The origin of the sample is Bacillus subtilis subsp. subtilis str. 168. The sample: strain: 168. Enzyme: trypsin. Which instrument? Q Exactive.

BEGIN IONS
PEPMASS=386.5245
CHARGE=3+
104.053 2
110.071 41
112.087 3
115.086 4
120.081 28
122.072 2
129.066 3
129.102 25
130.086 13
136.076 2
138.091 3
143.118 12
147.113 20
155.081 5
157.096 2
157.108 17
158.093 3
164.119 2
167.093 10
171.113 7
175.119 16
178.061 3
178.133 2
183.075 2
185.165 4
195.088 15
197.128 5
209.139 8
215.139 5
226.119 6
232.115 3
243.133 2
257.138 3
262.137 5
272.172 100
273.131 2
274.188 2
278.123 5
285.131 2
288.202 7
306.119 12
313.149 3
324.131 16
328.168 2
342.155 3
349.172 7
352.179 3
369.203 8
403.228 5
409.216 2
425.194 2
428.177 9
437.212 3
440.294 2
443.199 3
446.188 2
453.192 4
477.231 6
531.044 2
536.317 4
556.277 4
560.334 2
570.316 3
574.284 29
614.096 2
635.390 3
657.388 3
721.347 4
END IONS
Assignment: IEGHFPGASDK (0.99)
Mods: none; Chemical formula: C51H76N14O17; Mass error: +0.3 ppm; Matched intensity: 45%; Cleavages seen: 7 of 10; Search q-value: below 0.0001; Taxon: Bacillus subtilis; Observed mass: 1156.552 Da; Residues whose order the peaks leave open: I1-E2, G3-H4, G7-A8
Peak assignments: imm. H = 110.07, y6 = 574.28, imm. F = 120.08, y1-H2O = 129.10, y1 = 147.11, internal EGH = 324.13, y1-NH3 = 130.09, internal EGH-H2O = 306.12, internal PGASD = 428.18, y3 = 349.17, internal PGA = 226.12, y5 = 477.23, a2 = 215.14, y2 = 262.14, y7 = 721.35, y6-H2O = 556.28, internal GHF = 342.16, b4 = 437.21, internal PGAS = 313.15, y7-H2O++ = 352.18, a4 = 409.22, b2 = 243.13